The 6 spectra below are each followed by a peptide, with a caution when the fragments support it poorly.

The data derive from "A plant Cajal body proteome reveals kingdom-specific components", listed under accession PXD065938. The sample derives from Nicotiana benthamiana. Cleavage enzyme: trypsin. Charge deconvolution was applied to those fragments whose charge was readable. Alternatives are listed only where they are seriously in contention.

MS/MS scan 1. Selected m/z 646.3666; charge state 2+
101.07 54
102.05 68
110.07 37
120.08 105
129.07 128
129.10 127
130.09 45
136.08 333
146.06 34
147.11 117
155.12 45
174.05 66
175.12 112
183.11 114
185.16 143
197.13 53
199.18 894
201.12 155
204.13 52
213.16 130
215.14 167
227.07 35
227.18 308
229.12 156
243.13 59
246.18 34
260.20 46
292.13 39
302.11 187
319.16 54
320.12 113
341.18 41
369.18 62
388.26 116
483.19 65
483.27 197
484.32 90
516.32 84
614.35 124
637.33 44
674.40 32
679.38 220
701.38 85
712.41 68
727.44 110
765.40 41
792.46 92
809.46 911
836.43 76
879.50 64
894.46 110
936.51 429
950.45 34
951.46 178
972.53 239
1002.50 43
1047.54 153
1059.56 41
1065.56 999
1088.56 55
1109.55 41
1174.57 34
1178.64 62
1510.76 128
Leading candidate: IIESGSVTMKVK
Posterior probability: 0.80
Other contenders: something else (0.20)
Measured neutral mass: 1290.719 Da
Marked peaks: [(1065.56, "y10"), (199.18, "a2"), (936.51, "y9"), (227.18, "b2"), (1047.54, "y10-18"), (129.10, "y1-18"), (147.11, "y1"), (792.46, "y7"), (102.05, "immonium E"), (1178.64, "y11"), (130.09, "y1-17"), (246.18, "y2")]

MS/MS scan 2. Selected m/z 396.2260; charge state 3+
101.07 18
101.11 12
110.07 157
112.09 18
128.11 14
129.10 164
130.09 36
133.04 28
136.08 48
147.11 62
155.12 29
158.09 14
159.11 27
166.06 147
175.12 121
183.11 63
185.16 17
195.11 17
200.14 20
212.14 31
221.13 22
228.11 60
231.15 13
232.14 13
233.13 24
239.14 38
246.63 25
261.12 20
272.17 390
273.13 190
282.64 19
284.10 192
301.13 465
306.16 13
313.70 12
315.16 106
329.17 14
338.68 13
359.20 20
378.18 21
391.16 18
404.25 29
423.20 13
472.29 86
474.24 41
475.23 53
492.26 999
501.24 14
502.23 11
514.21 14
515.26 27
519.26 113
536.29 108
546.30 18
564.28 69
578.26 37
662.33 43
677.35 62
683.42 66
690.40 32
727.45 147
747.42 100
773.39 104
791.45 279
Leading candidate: unidentified
Measured neutral mass: 1185.656 Da

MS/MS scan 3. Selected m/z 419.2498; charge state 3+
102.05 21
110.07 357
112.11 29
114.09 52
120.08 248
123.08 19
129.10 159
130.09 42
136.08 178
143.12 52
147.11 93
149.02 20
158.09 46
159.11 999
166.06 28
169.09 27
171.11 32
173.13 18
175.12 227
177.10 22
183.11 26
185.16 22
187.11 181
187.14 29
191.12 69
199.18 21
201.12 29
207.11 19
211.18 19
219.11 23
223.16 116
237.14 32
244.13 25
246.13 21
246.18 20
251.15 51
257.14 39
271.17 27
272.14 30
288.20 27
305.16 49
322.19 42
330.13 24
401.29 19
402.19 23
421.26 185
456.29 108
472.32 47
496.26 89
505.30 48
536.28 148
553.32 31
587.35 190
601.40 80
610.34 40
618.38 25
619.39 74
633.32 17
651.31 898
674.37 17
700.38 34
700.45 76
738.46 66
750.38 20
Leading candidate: ILNQISELGLR
Posterior probability: 0.40
Other contenders: something else (0.60)
Measured neutral mass: 1254.728 Da
Marked peaks: [(175.12, "y1"), (587.35, "y5"), (158.09, "y1-17"), (288.20, "y2"), (271.17, "y2-17"), (199.18, "a2"), (102.05, "immonium E"), (674.37, "y6")]

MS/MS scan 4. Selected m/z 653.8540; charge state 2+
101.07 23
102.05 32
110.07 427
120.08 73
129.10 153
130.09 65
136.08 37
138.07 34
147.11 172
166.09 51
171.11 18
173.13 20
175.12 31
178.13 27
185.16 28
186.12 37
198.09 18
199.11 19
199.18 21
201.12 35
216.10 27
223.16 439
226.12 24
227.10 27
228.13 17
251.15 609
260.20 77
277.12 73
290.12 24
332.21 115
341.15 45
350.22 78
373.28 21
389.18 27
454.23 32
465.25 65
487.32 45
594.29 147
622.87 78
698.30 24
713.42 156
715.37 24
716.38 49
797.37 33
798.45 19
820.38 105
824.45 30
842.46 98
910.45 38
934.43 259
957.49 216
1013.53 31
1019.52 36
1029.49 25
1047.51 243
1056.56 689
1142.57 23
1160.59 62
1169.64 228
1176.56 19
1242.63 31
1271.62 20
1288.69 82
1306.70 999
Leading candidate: unassigned
Measured neutral mass: 1305.693 Da

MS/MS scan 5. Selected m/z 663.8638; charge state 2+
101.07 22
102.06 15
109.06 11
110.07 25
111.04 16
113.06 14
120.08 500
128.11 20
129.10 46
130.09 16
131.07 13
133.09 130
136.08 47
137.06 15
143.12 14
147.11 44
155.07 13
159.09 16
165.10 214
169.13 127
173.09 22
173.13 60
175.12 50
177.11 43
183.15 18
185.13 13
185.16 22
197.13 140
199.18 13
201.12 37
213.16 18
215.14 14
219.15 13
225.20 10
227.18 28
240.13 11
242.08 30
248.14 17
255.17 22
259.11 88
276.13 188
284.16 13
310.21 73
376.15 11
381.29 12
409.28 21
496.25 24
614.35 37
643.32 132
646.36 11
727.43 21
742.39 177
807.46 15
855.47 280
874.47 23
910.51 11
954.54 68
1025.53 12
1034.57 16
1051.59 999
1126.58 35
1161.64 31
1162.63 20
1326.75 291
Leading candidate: FQPVIVFSFSR
Posterior probability: 0.99
Calculated monoisotopic mass: 1325.7132 Da
Share of listed intensity explained: 67%
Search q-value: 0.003
Measured neutral mass: 1325.713 Da
Stretches of unproven order: F1-Q2, S8-S10
Marked peaks: [(1051.59, "y9"), (120.08, "immonium F"), (855.47, "y7"), (276.13, "b2"), (742.39, "y6"), (197.13, "internal-PV"), (643.32, "y5"), (169.13, "internal-PV-28"), (259.11, "b2-17"), (310.21, "internal-PVI"), (954.54, "y8"), (175.12, "y1"), (1161.64, "y10-18"), (496.25, "y4"), (101.07, "immonium Q"), (185.16, "internal-VI-28"), (409.28, "internal-PVIV"), (1162.63, "y10-17"), (213.16, "internal-VI"), (248.14, "a2"), (1034.57, "y9-17")]

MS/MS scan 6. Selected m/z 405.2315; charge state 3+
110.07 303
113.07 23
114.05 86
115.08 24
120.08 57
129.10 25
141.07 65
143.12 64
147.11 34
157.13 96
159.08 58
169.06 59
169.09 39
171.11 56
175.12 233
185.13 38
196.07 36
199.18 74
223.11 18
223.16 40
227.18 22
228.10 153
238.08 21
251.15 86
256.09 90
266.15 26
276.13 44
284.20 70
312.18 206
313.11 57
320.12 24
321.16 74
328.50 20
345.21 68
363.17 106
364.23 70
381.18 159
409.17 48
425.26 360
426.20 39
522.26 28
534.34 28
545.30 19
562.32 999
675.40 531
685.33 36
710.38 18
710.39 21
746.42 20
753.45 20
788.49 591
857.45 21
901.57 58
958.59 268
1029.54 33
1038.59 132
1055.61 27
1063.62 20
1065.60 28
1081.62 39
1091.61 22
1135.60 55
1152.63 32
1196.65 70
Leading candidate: not identified
Measured neutral mass: 1212.673 Da